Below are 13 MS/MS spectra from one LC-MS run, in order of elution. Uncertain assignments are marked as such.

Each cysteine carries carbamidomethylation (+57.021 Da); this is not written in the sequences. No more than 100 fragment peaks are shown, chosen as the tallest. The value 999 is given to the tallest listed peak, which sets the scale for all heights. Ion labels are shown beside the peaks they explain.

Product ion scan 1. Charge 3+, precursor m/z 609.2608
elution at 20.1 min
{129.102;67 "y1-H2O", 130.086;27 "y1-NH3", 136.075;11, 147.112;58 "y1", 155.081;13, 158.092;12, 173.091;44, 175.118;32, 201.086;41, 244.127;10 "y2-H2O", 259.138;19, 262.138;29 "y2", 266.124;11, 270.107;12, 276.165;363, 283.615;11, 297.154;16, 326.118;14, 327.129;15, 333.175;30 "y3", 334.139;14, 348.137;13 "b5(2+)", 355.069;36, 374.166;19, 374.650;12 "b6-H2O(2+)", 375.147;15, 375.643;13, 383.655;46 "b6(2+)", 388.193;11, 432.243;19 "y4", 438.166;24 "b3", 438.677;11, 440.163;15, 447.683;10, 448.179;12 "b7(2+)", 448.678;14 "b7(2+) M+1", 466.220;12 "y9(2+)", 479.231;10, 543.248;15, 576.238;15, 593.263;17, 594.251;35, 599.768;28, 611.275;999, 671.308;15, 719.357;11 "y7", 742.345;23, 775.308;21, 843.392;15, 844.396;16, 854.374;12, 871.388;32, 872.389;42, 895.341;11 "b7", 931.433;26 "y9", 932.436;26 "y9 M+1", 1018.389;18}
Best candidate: QREEQAEPDGTEVADK with an aluminium ion in place of three protons (+23.958 Da) (unlocalised) (toss-up)
Observed mass: 1824.761 Da

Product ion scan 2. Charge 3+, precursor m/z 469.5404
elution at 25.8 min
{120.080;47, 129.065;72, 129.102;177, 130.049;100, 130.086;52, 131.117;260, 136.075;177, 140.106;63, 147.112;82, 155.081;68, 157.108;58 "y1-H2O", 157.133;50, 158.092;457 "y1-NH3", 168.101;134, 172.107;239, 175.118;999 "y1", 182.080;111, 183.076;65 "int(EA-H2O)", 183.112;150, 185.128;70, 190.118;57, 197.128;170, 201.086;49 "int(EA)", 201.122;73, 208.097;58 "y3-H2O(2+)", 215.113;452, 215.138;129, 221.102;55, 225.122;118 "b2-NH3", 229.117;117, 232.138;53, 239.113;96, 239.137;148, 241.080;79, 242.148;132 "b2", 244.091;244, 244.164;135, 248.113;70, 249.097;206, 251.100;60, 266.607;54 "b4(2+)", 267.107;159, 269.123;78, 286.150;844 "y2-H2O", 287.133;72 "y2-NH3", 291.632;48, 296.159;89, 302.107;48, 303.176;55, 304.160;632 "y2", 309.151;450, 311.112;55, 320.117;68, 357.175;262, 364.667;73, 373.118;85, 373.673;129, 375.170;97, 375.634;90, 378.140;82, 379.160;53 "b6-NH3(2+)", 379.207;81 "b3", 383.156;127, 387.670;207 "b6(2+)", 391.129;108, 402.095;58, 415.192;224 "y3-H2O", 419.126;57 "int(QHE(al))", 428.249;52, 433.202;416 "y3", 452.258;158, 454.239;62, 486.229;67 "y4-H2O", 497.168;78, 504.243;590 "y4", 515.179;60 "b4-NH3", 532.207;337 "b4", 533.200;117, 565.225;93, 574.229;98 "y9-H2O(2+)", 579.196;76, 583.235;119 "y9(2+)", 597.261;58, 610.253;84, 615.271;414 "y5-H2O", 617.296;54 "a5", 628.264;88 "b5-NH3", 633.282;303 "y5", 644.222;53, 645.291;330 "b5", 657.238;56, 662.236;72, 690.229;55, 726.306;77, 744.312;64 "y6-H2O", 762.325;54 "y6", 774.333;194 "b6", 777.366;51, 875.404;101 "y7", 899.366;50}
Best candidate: IQHELEEAEER + an aluminium ion in place of three protons (+23.958 Da) (site open) (toss-up); else LQHELEEAEER and an aluminium ion in place of three protons (+23.958 Da), position not fixed by the fragments (toss-up)
Observed mass: 1405.599 Da

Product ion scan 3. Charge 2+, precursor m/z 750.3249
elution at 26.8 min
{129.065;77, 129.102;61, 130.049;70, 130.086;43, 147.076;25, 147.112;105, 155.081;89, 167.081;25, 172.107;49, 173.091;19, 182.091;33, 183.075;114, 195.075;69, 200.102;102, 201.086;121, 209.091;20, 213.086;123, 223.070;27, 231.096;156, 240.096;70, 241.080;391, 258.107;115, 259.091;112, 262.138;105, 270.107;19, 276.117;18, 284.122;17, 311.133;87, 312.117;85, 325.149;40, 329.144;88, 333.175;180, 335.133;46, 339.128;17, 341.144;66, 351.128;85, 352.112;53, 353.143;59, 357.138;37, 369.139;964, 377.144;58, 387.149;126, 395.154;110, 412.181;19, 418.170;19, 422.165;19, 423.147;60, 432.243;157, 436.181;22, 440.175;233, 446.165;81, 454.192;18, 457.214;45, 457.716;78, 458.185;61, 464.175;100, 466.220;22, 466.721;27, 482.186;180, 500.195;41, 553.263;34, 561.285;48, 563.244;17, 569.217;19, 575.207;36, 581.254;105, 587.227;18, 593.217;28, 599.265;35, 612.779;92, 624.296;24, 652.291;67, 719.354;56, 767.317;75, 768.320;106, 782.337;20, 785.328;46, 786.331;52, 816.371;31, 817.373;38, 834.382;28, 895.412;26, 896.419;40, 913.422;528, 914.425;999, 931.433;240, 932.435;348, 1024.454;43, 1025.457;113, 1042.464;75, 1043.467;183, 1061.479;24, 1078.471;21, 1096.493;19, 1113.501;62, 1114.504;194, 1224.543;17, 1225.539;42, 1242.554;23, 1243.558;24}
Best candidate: no peptide assigned
Observed mass: 1498.635 Da

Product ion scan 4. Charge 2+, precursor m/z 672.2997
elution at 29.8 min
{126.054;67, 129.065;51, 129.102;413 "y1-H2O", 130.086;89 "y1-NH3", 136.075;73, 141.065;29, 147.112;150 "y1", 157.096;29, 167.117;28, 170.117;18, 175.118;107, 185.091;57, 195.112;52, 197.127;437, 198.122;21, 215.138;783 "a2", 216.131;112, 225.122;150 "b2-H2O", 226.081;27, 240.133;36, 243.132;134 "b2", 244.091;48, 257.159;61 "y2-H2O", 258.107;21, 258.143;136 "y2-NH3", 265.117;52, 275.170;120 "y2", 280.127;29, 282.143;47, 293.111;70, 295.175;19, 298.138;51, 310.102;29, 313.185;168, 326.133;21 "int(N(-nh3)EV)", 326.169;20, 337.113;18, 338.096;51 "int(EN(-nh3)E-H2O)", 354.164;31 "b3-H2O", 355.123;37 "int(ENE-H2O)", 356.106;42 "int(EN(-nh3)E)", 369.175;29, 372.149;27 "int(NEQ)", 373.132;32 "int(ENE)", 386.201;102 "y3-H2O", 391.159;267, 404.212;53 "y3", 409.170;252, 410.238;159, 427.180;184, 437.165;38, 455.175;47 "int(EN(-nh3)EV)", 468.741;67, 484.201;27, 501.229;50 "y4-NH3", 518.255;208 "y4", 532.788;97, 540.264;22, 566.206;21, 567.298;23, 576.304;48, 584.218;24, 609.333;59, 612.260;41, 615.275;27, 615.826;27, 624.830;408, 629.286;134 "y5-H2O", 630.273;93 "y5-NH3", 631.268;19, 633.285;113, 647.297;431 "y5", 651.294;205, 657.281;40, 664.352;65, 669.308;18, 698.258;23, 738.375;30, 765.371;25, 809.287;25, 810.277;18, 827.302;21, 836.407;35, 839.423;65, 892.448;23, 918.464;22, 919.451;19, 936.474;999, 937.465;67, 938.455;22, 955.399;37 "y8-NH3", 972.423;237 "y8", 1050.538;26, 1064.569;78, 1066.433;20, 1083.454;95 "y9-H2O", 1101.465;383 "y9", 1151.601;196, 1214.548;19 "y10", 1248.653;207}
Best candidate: ELEN(-nh3)EVENEQK (likely)
Observed mass: 1342.585 Da

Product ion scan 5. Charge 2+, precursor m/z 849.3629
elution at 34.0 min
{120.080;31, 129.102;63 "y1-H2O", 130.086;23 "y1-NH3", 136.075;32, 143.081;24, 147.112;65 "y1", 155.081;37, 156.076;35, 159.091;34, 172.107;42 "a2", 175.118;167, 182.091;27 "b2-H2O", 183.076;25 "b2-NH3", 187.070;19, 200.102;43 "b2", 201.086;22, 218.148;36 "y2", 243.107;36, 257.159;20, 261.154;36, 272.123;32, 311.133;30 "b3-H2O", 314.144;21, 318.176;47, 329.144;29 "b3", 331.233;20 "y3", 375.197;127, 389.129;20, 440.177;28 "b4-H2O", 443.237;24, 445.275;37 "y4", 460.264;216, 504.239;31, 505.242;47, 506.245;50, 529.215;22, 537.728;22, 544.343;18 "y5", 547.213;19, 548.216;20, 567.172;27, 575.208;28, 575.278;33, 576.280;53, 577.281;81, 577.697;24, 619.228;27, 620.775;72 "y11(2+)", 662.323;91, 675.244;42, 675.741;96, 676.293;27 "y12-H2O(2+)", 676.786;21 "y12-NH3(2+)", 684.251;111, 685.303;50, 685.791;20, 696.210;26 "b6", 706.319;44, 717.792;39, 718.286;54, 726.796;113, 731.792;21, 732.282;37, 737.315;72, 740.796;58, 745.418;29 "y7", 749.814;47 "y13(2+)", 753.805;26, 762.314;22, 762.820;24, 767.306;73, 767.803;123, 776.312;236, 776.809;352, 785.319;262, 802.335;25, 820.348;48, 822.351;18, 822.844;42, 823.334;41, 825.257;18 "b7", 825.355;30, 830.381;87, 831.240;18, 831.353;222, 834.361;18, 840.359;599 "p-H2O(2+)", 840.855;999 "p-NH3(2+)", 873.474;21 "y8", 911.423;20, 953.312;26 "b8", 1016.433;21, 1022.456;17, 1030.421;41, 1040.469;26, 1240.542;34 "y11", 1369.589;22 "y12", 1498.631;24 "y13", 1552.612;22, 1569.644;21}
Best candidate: QAEEAEEQSNVNLAK + a calcium ion in place of two protons (+37.947 Da) (site open) (likely)
Observed mass: 1696.711 Da

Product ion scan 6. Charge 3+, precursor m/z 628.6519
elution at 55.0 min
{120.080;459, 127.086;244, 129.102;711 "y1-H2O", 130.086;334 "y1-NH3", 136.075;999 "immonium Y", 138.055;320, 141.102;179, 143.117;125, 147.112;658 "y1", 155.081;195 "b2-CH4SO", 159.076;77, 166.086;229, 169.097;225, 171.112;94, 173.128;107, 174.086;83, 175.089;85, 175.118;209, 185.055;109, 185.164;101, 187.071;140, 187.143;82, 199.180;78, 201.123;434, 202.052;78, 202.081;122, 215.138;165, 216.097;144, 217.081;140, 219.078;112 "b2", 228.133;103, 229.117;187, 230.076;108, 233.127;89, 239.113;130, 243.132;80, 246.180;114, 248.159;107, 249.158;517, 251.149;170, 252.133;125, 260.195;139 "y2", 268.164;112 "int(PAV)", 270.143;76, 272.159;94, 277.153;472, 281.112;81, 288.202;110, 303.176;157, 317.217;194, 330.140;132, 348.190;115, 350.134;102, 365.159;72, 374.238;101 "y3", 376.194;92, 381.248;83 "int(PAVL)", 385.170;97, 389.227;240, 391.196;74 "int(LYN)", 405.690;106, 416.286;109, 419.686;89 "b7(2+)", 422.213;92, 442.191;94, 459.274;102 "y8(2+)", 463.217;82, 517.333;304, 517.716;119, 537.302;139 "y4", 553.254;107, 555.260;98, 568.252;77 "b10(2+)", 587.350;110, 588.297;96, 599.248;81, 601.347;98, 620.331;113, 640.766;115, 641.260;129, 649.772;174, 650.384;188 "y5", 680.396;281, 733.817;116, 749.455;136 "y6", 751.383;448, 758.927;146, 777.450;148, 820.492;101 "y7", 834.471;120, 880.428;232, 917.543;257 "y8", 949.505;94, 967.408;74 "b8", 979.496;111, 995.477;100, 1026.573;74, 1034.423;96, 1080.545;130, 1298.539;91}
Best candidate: AM(ox)MTHLHEPAVLYNLK (very likely)
Precursor error: -5.0 ppm | Backbone bonds with an ion: 10 of 15 | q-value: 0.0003 | Observed mass: 1882.934 Da | Specificity: one end was not made by the enzyme

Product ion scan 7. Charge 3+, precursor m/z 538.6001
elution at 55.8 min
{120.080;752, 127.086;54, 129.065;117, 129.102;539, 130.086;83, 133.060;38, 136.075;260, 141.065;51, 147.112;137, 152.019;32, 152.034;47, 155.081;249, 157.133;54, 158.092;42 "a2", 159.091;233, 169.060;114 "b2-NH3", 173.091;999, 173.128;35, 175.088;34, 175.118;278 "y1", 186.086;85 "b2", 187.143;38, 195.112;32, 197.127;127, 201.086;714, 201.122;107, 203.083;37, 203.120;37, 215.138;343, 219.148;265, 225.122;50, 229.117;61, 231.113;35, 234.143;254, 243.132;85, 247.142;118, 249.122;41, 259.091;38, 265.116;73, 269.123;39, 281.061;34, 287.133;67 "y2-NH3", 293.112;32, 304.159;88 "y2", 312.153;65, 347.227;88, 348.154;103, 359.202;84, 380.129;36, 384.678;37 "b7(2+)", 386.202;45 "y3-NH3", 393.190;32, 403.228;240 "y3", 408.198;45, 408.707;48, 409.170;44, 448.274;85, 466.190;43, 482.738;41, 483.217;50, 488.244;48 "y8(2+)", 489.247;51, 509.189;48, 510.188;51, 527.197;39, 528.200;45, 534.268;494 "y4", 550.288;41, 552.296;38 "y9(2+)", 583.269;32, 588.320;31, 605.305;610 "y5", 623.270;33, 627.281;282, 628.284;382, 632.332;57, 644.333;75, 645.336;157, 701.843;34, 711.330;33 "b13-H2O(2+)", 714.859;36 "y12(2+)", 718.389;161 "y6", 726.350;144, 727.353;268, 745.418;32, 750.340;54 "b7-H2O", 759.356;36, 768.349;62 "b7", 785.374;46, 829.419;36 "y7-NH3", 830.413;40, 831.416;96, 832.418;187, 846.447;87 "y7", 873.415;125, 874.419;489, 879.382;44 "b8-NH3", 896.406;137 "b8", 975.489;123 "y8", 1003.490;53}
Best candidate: GQDD(-h2o)LKEQLAMVER (toss-up); else GQD(-h2o)DLKEQLAMVER (toss-up)
Species: Mus musculus | Observed mass: 1612.778 Da

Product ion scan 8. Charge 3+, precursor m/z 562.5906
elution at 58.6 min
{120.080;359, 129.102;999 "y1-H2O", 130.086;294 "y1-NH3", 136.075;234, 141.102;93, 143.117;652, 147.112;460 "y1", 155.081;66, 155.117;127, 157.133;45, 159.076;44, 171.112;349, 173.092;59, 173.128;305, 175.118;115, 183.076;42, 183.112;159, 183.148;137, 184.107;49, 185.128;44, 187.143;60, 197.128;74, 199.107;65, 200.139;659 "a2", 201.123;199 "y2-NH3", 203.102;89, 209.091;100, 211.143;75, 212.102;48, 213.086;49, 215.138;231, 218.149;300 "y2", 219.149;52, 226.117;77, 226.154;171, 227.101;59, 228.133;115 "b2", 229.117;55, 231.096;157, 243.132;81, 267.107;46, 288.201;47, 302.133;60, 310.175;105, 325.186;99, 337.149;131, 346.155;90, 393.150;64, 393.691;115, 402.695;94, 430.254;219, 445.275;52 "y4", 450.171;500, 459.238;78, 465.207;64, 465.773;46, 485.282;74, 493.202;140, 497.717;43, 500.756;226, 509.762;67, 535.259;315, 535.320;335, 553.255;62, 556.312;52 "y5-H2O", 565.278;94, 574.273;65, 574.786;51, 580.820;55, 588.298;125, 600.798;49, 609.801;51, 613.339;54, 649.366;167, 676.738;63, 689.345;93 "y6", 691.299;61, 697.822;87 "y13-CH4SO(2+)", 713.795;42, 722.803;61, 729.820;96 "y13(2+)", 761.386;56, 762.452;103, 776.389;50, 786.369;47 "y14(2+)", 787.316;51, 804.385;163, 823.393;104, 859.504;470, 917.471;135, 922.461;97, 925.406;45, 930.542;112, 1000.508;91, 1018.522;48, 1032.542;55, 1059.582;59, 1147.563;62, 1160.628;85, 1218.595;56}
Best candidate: NLTEEM(ox)AGLDENIAK with a sodium ion in place of a proton (+21.982 Da); the site is not settled (toss-up)
Observed mass: 1684.750 Da

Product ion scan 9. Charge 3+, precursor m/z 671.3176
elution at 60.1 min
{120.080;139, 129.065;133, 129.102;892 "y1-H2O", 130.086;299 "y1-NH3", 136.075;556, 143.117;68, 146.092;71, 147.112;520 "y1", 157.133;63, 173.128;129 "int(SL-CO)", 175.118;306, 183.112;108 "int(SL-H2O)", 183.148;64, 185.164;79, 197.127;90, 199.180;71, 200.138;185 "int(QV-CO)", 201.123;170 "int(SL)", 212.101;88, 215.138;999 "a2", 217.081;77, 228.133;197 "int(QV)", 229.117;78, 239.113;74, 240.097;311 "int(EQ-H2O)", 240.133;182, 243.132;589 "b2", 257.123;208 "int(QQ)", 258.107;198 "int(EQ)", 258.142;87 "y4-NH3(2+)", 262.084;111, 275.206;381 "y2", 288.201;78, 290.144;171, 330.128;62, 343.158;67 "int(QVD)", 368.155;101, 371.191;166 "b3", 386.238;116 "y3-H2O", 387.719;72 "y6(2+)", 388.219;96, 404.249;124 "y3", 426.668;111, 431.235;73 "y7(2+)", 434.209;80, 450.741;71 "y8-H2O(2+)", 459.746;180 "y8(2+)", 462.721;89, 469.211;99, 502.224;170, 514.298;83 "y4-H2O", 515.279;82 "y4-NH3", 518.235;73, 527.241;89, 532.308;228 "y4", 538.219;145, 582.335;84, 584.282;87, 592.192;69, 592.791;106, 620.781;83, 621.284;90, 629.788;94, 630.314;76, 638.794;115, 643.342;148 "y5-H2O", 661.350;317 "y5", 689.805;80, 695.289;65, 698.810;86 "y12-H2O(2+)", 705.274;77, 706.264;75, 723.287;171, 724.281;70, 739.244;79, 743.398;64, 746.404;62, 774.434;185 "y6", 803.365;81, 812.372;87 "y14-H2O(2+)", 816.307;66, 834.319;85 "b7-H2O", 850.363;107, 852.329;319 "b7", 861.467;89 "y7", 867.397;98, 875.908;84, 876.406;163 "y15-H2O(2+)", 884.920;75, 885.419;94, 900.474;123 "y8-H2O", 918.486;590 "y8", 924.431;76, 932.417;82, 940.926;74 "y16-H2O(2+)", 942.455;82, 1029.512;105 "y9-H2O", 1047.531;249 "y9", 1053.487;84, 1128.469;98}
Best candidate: LEQQVDDLEGSLEQEKK + an aluminium ion in place of three protons (+23.958 Da) (site open) (very likely)
Observed mass: 2010.931 Da

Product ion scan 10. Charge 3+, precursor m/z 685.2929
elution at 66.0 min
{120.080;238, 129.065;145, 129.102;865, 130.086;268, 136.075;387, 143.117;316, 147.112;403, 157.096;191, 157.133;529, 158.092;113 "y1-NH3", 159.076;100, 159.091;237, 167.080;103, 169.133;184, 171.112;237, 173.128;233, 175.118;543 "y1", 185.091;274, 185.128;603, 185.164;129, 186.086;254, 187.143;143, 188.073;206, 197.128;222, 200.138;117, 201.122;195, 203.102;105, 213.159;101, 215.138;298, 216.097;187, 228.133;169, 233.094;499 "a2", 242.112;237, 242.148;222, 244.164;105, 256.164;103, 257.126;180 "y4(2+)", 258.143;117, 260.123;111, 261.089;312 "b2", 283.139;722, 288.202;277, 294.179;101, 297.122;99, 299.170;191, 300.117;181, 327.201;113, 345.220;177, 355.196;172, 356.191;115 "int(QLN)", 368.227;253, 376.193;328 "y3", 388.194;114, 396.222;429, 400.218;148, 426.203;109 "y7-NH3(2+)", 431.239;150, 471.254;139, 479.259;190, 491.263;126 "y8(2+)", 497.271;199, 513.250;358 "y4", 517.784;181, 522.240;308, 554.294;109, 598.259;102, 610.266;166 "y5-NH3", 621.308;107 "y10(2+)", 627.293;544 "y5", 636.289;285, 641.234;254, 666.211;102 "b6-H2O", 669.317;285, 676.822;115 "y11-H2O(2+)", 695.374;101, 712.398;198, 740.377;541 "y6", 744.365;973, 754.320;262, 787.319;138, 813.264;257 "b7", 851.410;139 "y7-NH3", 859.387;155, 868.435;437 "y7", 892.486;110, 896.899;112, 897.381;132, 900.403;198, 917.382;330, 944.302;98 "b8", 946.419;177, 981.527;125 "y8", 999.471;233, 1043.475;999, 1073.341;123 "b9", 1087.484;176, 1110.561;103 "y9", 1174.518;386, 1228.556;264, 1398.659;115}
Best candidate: MEGDLNEMEIQLNHSNR and an aluminium ion in place of three protons (+23.958 Da), position not fixed by the fragments (very likely)
Observed mass: 2052.857 Da

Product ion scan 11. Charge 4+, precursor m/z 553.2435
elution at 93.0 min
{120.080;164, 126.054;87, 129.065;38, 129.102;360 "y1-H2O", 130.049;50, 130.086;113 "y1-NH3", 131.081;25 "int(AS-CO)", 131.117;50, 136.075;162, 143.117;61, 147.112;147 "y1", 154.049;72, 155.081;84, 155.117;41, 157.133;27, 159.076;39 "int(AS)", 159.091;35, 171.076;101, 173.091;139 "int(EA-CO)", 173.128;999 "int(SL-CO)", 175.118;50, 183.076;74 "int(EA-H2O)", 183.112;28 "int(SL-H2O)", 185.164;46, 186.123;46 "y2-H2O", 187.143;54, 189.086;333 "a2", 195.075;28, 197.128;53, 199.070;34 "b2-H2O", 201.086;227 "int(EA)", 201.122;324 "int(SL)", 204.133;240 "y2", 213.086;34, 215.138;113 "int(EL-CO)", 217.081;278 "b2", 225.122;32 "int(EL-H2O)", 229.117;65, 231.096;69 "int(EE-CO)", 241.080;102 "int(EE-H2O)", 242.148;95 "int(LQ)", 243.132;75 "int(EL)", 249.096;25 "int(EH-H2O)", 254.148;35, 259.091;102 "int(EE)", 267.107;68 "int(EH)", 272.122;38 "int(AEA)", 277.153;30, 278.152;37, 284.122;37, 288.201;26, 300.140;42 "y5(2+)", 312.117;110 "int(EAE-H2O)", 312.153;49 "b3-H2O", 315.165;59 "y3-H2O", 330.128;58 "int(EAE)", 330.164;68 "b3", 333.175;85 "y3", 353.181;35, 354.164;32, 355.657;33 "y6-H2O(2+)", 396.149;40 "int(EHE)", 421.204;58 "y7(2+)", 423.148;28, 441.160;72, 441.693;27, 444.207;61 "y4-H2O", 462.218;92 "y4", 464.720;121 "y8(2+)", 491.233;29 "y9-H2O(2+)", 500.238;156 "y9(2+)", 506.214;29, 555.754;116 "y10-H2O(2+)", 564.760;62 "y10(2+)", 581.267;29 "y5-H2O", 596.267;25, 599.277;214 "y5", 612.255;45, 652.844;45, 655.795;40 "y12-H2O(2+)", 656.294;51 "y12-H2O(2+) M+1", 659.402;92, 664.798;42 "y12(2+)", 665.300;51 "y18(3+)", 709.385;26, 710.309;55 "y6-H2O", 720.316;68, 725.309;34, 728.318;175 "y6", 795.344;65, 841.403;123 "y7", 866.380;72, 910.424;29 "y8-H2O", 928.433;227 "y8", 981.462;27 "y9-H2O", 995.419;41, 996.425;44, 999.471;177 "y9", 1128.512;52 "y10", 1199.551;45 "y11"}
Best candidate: SELQASLEEAEASLEHEEGK with an aluminium ion in place of three protons (+23.958 Da) (unlocalised) (very likely)
Species: Mus musculus | Observed mass: 2208.945 Da

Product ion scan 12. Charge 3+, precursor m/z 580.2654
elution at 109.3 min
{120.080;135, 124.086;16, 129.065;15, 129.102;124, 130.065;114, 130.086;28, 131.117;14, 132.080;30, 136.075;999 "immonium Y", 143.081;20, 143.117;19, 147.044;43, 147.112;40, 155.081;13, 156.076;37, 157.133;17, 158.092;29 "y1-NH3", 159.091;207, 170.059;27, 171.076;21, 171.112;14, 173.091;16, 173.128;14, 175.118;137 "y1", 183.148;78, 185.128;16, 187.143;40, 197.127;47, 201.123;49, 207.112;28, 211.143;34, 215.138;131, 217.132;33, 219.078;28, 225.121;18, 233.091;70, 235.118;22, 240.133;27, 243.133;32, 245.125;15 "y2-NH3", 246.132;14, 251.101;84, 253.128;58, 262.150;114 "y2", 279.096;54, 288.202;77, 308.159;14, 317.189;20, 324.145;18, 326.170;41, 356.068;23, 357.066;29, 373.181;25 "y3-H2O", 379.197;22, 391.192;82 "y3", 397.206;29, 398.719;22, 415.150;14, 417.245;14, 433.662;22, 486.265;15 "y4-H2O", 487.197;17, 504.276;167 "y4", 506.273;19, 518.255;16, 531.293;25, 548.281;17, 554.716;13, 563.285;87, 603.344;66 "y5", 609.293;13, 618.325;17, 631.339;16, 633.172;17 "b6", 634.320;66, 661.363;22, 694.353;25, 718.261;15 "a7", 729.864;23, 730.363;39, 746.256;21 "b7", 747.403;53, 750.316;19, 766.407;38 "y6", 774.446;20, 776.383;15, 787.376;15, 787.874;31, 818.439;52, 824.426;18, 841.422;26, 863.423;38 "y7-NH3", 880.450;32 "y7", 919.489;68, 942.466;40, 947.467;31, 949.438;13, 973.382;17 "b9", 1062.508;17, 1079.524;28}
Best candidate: YDGGSEIINYVLESR with an aluminium ion in place of three protons (+23.958 Da); the site is not settled (very likely)
Species: Mus musculus | Observed mass: 1737.774 Da

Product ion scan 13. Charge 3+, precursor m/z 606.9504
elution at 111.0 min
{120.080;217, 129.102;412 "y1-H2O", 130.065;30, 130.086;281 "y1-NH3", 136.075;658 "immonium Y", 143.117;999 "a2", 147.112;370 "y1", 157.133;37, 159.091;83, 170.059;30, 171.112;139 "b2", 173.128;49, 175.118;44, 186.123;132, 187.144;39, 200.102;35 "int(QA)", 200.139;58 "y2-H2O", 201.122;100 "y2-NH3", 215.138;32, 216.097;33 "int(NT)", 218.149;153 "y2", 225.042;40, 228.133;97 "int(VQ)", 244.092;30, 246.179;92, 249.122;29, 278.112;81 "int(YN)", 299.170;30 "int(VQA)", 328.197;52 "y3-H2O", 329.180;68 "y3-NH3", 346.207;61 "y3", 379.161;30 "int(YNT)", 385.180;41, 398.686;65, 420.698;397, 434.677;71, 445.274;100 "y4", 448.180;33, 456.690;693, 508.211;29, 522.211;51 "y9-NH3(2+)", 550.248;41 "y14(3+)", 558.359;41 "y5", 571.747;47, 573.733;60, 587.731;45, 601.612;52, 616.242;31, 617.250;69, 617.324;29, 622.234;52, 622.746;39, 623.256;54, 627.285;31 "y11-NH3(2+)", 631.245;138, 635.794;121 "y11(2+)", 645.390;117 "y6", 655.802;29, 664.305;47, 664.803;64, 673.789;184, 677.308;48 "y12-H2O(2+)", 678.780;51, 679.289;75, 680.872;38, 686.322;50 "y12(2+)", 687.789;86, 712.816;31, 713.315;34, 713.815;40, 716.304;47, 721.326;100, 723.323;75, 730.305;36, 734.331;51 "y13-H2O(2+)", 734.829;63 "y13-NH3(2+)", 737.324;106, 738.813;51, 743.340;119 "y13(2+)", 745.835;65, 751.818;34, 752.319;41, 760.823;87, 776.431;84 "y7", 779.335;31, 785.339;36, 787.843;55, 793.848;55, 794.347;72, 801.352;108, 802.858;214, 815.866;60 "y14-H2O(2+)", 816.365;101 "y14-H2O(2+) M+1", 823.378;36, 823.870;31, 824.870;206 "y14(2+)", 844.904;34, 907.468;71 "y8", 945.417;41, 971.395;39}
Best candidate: GIYNTPLDMMSIVQAK with a calcium ion in place of two protons (+37.947 Da); the site is not settled (very likely)
Species: Mus musculus | Observed mass: 1817.829 Da

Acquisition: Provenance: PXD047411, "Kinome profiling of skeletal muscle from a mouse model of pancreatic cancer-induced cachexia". Biological source: Mus musculus. The study examines how pancreatic cancer-induced cachexia changes the active kinome of skeletal muscle. Mice received orthotopic pancreatic cancer cells or a sham surgery. Quadriceps muscle was collected when tumour-bearing mice showed cachexia and was profiled by kinase inhibitor bead enrichment and LC-MS/MS. Sample details: strain: C57BL/6J; material: quadriceps muscle; extract: multiplexed kinase inhibitor bead enrichment. The sample was digested using trypsin. These are HCD spectra acquired on Q Exactive HF.